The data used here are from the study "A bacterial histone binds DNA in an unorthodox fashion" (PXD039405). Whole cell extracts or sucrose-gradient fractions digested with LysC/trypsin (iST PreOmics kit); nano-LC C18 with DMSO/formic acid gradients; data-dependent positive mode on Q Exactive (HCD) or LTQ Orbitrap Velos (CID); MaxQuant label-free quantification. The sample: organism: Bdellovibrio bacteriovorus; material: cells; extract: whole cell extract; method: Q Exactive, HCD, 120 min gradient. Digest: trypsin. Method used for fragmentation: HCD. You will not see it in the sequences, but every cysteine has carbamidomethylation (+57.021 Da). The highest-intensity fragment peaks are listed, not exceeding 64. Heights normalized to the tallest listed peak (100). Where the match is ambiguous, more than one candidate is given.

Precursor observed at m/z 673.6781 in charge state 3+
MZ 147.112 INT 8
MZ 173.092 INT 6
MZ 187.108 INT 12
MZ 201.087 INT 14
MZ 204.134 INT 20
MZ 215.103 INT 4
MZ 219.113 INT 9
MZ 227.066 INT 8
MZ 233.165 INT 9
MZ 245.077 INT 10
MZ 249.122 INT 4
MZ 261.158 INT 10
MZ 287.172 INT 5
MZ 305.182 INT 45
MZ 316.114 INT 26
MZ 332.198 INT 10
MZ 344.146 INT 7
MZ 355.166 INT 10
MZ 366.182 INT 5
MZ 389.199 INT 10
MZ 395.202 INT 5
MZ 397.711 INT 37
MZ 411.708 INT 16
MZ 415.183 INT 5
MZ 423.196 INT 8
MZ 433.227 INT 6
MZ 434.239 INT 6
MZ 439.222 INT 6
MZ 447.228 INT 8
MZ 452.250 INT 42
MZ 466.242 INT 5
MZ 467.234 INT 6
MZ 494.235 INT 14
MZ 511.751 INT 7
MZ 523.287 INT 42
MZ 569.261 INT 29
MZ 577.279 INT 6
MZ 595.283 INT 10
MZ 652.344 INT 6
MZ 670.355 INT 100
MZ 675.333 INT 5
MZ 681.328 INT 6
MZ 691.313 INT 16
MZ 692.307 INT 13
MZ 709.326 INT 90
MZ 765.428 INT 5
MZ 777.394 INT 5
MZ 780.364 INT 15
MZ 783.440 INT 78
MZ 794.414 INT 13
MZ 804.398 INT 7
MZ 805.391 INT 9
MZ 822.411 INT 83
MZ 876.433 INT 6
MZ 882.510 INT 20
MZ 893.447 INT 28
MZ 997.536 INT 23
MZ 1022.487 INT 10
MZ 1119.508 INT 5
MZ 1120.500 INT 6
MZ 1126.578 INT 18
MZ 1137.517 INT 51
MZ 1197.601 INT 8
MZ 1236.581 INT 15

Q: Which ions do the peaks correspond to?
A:
y1: 147.112
y2: 204.134
y3: 305.182
y4: 452.250
y5: 523.287
y6: 670.355
y7: 783.440
y8: 882.510
y9: 997.536
y10: 1126.578
b4: 423.196
b5: 494.235
b6: 595.283
b7: 709.326
b7²⁺: 355.166
b8: 822.411
b8²⁺: 411.708
b9: 893.447
b9²⁺: 447.228
b10: 1022.487
b10²⁺: 511.751
b11: 1137.517
b11²⁺: 569.261
b12: 1236.581
b13²⁺: 675.333
y2-NH3: 187.108
y3-H2O: 287.172
y4-H2O: 434.239
y6-H2O: 652.344
y7-H2O: 765.428
b7-H2O: 691.313
b8-H2O: 804.398
b8-NH3: 805.391
b11-H2O: 1119.508
a4: 395.202
a5: 466.242
a7: 681.328
a8: 794.414
internal-AT: 173.092
internal-AE: 201.087
internal-DV: 215.103
internal-FA: 219.113
internal-ED-H2O: 227.066
internal-IF-CO: 233.165
internal-ED: 245.077
internal-FT: 249.122
internal-IF: 261.158
internal-AED: 316.114
internal-IFA: 332.198
internal-EDV: 344.146
internal-FAF: 366.182
internal-AEDV: 415.183

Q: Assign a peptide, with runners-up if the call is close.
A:
  LGDHATNIAEDVIFAFTGK | 0.99